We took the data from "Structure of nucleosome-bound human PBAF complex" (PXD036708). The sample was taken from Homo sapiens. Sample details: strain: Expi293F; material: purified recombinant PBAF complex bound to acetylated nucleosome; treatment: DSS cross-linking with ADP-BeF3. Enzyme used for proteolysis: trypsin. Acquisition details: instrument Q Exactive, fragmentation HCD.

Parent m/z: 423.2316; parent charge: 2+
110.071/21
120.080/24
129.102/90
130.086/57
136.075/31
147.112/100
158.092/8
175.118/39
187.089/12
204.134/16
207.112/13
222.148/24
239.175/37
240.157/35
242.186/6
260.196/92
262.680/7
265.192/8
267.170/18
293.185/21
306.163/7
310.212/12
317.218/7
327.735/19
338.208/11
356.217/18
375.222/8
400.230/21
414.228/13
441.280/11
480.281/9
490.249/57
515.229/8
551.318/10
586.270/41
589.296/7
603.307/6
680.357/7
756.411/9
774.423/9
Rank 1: ILEDDLK, toss-up
Fragment annotation: 129.102 = y1-H2O | 130.086 = y1-NH3 | 147.112 = y1 | 242.186 = y2-H2O | 260.196 = y2 | 338.208 = b3-H2O | 356.217 = b3 | 375.222 = y3 | 414.228 = p-H2O^2 | 490.249 = y4 | 586.270 = b5